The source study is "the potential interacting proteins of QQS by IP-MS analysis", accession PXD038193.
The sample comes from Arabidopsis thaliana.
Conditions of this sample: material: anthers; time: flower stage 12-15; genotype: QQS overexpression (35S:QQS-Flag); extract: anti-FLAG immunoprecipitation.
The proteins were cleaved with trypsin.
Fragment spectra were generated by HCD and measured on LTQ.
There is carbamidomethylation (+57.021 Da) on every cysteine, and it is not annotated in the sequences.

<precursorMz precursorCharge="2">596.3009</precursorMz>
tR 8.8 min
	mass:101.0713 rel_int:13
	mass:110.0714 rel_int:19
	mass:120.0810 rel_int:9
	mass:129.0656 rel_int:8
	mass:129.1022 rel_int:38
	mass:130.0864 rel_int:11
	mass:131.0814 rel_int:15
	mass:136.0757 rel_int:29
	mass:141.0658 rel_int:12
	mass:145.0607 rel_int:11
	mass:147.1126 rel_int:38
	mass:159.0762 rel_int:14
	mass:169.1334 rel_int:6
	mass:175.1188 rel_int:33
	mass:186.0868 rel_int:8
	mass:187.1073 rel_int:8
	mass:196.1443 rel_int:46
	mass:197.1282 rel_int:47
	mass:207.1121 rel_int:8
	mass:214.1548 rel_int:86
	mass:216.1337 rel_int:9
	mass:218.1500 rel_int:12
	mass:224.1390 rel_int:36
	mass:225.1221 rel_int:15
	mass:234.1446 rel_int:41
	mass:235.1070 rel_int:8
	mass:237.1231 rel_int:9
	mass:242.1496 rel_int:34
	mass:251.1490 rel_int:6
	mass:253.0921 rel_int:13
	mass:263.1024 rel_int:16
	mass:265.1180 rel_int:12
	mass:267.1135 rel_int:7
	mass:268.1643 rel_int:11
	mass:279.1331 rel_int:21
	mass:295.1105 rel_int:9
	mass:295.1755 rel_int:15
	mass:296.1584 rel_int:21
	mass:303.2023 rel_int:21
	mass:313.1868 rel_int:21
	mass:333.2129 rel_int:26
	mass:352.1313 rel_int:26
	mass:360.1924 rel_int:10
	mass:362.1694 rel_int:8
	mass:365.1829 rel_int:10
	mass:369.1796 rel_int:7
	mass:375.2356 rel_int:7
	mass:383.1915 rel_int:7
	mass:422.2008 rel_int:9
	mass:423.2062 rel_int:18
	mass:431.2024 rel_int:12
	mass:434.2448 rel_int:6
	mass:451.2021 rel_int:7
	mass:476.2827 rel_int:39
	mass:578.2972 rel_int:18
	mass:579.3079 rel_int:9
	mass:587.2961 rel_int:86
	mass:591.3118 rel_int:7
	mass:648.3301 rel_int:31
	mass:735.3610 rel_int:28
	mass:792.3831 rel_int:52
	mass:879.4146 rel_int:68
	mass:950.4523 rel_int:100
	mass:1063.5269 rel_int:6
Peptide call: QLASGSGDTTVR, 0.99
Calculated monoisotopic mass: 1190.5891 Da
Intensity explained: 55%
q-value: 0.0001
Observed mass: 1190.587 Da
Order not fixed by the main ion series: T10-V11
Explained peaks: a1 101.0713 | int. AS-CO 131.0814 | int. AS-H2O 141.0658 | int. SG 145.0607 | int. AS 159.0762 | y1 175.1188 | a2 214.1548 | b2-H2O 224.1390 | b2-NH3 225.1221 | b2 242.1496 | b3-H2O 295.1755 | b3-NH3 296.1584 | b3 313.1868 | y3 375.2356 | b4-NH3 383.1915 | y9-H2O++ 431.2024 | y4 476.2827 | parent-H2O++ 587.2961 | y5 591.3118 | y6 648.3301 | y7 735.3610 | y8 792.3831 | y9 879.4146 | y10 950.4523 | y11 1063.5269